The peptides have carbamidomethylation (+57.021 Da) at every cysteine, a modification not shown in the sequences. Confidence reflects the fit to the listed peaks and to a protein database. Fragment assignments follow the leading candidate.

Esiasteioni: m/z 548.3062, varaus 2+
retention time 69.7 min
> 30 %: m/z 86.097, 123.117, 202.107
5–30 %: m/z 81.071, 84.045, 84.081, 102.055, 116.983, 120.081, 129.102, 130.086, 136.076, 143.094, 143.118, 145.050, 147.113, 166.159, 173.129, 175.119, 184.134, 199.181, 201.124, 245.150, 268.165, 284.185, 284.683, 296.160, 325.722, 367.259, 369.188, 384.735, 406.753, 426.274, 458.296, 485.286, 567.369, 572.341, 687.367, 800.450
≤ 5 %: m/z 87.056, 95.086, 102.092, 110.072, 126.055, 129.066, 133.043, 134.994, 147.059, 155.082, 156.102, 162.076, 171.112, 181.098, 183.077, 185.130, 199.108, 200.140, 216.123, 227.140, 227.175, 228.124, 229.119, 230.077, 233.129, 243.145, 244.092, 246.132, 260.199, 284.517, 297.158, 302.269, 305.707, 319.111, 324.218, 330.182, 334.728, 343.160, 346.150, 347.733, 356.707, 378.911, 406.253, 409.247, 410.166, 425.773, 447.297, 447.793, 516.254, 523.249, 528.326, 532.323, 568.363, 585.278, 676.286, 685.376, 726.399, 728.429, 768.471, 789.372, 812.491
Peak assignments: 147.11 = y1 | 260.20 = y2 | 458.30 = y4 | 572.34 = y5 | 687.37 = y6 | 800.45 = y7 | 183.08 = b2 | 296.16 = b3 | 409.25 = b4 | 129.10 = y1-H2O | 130.09 = y1-NH3 | 84.05 = a1 | 155.08 = a2 | 268.17 = a3 | 343.16 = internal LDN | 84.08 = immonium K-NH3 | 86.10 = immonium L/I | 87.06 = immonium N
Best candidate: (pyro)-QAILDNPTLK (confidence 0.99)
Chemical formula: C49H82N12O16; Bonds covered: 7 of 9; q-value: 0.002; From protein: Ubiquitin-like domain-containing protein (Esi_0129_0013, D8LE10); Taxon: Ectocarpus siliculosus; Observed mass: 1094.598 Da; Residues whose order the peaks leave open: Q1-A2, P7-T8

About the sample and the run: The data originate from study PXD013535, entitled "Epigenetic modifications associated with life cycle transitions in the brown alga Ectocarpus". The biological source of the sample is Ectocarpus siliculosus. Experimental condition: strain: Ec32; material: histones from isolated nuclei; extract: acid-extracted histones, SDS-PAGE gel band, protease digest. The digesting enzyme was trypsin. Fragmentation by HCD; spectra measured on Q Exactive HF-X.